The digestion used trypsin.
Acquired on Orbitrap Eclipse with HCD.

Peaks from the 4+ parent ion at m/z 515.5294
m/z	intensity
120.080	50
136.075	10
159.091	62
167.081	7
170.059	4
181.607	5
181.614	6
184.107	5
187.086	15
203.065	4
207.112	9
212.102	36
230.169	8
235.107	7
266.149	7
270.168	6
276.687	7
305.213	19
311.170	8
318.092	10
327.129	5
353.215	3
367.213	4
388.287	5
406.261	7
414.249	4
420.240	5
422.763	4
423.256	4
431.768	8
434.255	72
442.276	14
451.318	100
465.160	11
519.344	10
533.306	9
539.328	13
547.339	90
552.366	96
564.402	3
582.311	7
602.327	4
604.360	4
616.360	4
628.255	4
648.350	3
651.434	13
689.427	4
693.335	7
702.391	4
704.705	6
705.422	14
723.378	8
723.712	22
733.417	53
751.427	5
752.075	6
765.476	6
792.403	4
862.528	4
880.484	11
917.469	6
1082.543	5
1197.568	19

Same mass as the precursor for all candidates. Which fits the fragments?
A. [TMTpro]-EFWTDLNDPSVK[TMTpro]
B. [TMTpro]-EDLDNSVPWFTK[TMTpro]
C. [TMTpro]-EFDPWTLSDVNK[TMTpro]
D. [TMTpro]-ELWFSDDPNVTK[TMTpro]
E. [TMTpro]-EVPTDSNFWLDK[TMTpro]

Option D.

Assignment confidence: almost certain
Marked peaks:
451.318 → y_1
552.366 → y_2
276.687 → y_2++
651.434 → y_3
765.476 → y_4
862.528 → y_5
431.768 → y_5++
434.255 → b_1
547.339 → b_2
733.417 → b_3
880.484 → b_4
1082.543 → b_6
1197.568 → b_7
422.763 → y_5-H2O++
423.256 → y_5-NH3++
406.261 → a_1
519.344 → a_2
705.422 → a_3
184.107 → internal PN-CO
203.065 → internal SD
207.112 → internal FS-CO
212.102 → internal PN
235.107 → internal FS
311.170 → internal PNV
318.092 → internal SDD
327.129 → internal DPN
465.160 → internal FSDD
120.080 → imm. F
159.091 → imm. W
305.213 → cleaved tag